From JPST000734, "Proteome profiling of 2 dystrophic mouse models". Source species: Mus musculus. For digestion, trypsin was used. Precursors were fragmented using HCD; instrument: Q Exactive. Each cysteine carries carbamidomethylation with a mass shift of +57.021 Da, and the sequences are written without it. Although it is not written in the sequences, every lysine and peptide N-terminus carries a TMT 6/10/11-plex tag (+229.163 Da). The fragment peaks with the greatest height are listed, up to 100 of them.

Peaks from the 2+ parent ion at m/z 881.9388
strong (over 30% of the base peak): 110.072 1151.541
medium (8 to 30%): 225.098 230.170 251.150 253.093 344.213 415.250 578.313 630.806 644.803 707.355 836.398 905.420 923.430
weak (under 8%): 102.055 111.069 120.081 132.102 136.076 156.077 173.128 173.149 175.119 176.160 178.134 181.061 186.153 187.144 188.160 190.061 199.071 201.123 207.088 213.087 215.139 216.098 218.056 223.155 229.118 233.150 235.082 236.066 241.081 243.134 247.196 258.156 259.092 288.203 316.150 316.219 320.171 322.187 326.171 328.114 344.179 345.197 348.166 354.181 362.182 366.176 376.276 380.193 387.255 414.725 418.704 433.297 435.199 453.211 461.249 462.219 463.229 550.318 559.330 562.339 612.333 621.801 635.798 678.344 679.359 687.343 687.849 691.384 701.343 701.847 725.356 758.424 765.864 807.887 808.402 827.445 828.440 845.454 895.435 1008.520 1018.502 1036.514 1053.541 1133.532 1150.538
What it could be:
* NAYEESLDHLETL 99%
Mods: only the fixed ones
Elemental formula: C74[13C]4H120N17[15N]O28
Precursor error: +0.4 ppm
Share of listed intensity explained: 81%
Backbone bonds with an ion: 12 of 12
Termini: one end was not made by the enzyme
Residues the ladder does not order: none
Matched peaks: 132.102 (y1) | 233.150 (y2) | 612.333 (y5) | 344.213 (b1) | 415.250 (b2) | 578.313 (b3) | 707.355 (b4) | 836.398 (b5) | 923.430 (b6) | 1036.514 (b7) | 1151.541 (b8) | 644.803 (b9++) | 701.343 (b10++) | 765.864 (b11++) | 215.139 (y2-H2O) | 344.179 (y3-H2O) | 905.420 (b6-H2O) | 1018.502 (b7-H2O) | 1133.532 (b8-H2O) | 635.798 (b9-H2O++) | 316.219 (a1) | 387.255 (a2) | 550.318 (a3) | 679.359 (a4) | 808.402 (a5) | 895.435 (a6) | 1008.520 (a7) | 173.128 (int SL-CO) | 201.123 (int SL) | 223.155 (int HL-CO) | 225.098 (int DH-CO) | 229.118 (int LD) | 241.081 (int EE-H2O) | 243.134 (int LE) | 251.150 (int HL) | 253.093 (int DH) | 259.092 (int EE) | 316.150 (int SLD) | 362.182 (int HLE-H2O) | 366.176 (int LDH) | 380.193 (int HLE) | 453.211 (int SLDH) | 102.055 (imm E) | 110.072 (imm H) | 136.076 (imm Y) | 230.170 (whole tag) | 701.847 (b10++ isotope)